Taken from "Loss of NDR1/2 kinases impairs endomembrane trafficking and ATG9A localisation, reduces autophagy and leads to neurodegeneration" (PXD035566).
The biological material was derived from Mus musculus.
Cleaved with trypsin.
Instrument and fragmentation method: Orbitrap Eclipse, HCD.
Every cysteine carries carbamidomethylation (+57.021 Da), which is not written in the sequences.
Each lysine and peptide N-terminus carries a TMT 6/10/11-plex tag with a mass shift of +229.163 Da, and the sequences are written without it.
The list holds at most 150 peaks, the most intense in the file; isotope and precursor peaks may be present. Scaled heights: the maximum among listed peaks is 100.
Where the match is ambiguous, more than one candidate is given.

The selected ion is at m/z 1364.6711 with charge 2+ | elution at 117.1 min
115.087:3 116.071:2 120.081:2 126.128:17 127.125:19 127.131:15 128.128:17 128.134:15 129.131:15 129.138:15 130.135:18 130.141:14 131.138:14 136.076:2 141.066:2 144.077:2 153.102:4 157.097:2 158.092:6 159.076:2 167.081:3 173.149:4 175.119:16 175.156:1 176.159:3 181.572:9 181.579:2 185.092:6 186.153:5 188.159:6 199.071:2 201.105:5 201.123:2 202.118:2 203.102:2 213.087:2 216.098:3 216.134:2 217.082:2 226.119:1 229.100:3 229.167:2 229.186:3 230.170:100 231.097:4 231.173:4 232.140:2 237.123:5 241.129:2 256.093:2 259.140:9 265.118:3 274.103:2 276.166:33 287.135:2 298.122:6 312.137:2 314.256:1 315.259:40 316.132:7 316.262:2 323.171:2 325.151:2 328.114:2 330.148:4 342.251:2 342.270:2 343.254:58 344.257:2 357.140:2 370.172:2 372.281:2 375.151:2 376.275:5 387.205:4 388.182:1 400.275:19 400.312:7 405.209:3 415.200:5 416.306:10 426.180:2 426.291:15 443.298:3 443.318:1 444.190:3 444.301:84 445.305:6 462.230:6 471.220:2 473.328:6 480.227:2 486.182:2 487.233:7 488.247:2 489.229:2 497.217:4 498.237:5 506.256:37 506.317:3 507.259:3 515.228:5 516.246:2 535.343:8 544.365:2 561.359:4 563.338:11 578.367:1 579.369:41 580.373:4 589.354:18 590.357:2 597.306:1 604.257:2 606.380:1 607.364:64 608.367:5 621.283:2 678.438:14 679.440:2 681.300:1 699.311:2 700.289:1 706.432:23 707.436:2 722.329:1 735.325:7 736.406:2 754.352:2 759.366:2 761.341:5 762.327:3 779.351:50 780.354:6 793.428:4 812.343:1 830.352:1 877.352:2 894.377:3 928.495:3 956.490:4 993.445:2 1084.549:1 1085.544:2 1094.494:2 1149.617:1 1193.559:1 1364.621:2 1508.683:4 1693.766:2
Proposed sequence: ITYVPMTGGAPSMVTVDGTDTETR
Est. probability: 99%
Modified residues: only the fixed ones | Monoisotopic mass: 2727.3298 Da | Matched intensity: 82% | Bonds covered: 18 of 23 | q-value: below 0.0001 | Protein: Tenascin (Tnc, Q80YX1) | Position in protein: 1651-1674 | Organism: Mus musculus | Neutral mass: 2727.328 Da | Residues the ladder does not order: P5-T7, P11-M13
Peak assignments: 175.119 is y1; 276.166 is y2; 405.209 is y3; 506.256 is y4; 621.283 is y5; 722.329 is y6; 779.351 is y7; 894.377 is y8; 993.445 is y9; 1094.494 is y10; 1193.559 is y11; 1508.683 is y14; 1693.766 is y17; 343.254 is b1; 444.301 is b2; 607.364 is b3; 706.432 is b4; 1149.617 is b9; 158.092 is y1-NH3; 259.140 is y2-NH3; 388.182 is y3-NH3; 488.247 is y4-H2O; 489.229 is y4-NH3; 604.257 is y5-NH3; 761.341 is y7-H2O; 762.327 is y7-NH3; 877.352 is y8-NH3; 426.291 is b2-H2O; 589.354 is b3-H2O; 315.259 is a1; 416.306 is a2; 579.369 is a3; 678.438 is a4; 141.066 is TG-H2O internal; 157.097 is PS-CO internal; 159.076 is TG internal; 167.081 is PS-H2O internal; 185.092 is PS internal; 199.071 is TD-H2O internal; 201.105 is PM-CO internal; 201.123 is VT internal; 203.102 is TE-CO internal; 213.087 is TE-H2O internal; 216.098 is TGG internal; 217.082 is TD internal; 226.119 is GAP internal; 229.100 is PM internal; 231.097 is TE internal; 237.123 is TY-CO internal; 256.093 is DGT-H2O internal; 265.118 is TY internal; 274.103 is DGT internal; 287.135 is TGGA internal; 298.122 is PSM-H2O internal; 312.137 is PMT-H2O internal; 316.132 is PSM internal; 330.148 is PMT internal; 375.151 is GTDT internal; 415.200 is PSMV internal; 444.190 is PMTGG internal; 515.228 is PMTGGA internal; 516.246 is PSMVT internal; 136.076 is imm Y; 230.170 is whole tag; 126.128 is tag reporter; 127.125 is tag reporter; 127.131 is tag reporter; 128.128 is tag reporter; 128.134 is tag reporter; 129.131 is tag reporter; 129.138 is tag reporter; 130.135 is tag reporter; 130.141 is tag reporter; 131.138 is tag reporter; 231.173 is whole tag isotope; 316.262 is a1 isotope; 344.257 is b1 isotope; 445.305 is b2 isotope; 507.259 is y4 isotope; 580.373 is a3 isotope; 590.357 is b3-H2O isotope; 608.367 is b3 isotope; 679.440 is a4 isotope; 707.436 is b4 isotope; 780.354 is y7 isotope